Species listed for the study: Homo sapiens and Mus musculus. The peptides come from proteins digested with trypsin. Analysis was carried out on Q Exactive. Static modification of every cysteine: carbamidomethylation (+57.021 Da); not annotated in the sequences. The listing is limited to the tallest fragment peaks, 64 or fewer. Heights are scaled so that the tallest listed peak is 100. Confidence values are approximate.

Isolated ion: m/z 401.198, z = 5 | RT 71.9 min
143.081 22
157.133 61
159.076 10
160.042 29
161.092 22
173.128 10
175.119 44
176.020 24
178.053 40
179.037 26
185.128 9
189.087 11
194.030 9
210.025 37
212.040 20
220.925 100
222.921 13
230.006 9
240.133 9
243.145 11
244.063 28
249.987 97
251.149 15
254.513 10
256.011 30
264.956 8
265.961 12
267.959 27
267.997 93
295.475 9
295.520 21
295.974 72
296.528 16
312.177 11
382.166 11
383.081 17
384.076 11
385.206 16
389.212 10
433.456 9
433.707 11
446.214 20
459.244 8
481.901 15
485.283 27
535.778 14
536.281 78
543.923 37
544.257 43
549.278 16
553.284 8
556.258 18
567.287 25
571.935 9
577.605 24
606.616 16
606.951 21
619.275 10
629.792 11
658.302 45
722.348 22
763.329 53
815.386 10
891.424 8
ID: ALSTGEKGFGYKGSCFHR
Probability: 0.99
Modified residues: only the fixed ones
Calculated monoisotopic mass: 2000.9527 Da
Intensity explained: 31%
Protein match: Peptidyl-prolyl cis-trans isomerase A (PPIA, P62937)
Location: 38-55
Annotated peaks: 175.119 -> y1; 312.177 -> y2; 459.244 -> y3; 619.275 -> y4; 763.329 -> y6; 382.166 -> y6++; 891.424 -> y7; 446.214 -> y7++; 556.258 -> y9++; 629.792 -> y10++; 658.302 -> y11++; 722.348 -> y12++; 481.901 -> y12+++; 815.386 -> y14++; 543.923 -> y14+++; 577.605 -> y15+++; 606.616 -> y16+++; 185.128 -> b2; 157.133 -> a2; 544.257 -> y14+++ isotope; 606.951 -> y16+++ isotope